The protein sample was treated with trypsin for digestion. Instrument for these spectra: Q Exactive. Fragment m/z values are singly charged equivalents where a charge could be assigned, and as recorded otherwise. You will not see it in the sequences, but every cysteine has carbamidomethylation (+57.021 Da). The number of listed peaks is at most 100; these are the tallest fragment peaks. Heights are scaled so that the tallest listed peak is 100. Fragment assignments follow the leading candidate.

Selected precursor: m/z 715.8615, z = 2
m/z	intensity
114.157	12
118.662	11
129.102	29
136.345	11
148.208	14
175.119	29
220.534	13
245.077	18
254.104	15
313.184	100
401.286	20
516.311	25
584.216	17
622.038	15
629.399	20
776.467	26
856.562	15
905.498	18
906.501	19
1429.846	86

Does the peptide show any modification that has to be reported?
Yes, the following: cyclisation to pyroglutamate on the N-terminus.

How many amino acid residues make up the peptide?
A total of 12 residues.

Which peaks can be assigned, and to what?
{"y1": 175.119, "y6": 776.467, "y4": 516.311, "y5": 629.399, "y3": 401.286, "b5": 584.216}

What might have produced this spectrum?
(-17.03)-QLDEDAFLDLIR (0.99)

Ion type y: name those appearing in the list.
y1, y3, y4, y5 and y6.

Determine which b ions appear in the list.
b5.